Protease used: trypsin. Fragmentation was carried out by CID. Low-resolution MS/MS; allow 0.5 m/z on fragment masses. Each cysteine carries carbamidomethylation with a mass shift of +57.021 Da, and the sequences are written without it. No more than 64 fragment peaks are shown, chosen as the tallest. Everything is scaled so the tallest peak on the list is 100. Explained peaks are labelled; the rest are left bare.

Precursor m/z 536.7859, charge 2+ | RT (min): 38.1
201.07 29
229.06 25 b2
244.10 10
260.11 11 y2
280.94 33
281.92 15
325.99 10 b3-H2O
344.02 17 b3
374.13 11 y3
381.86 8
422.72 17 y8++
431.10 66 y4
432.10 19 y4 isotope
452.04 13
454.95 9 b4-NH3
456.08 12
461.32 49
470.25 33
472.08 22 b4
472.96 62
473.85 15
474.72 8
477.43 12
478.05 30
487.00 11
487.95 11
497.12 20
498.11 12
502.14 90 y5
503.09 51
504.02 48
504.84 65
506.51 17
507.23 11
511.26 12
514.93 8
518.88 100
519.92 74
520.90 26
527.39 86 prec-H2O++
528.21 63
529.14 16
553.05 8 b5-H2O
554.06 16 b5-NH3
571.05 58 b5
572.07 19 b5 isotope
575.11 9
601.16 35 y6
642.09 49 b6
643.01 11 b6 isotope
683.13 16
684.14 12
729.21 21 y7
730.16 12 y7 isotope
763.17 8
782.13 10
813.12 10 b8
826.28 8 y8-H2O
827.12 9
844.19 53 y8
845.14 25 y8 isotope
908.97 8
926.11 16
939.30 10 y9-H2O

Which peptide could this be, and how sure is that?
- DLDQVAGNIK [99%]

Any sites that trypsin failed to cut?
Zero missed sites.

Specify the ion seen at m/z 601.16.
Ion y6 is the peak at m/z 601.16: the last 6 residues (VAGNIK), charge 1+.

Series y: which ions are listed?
y2, y3, y4, y5, y6, y7 and y8.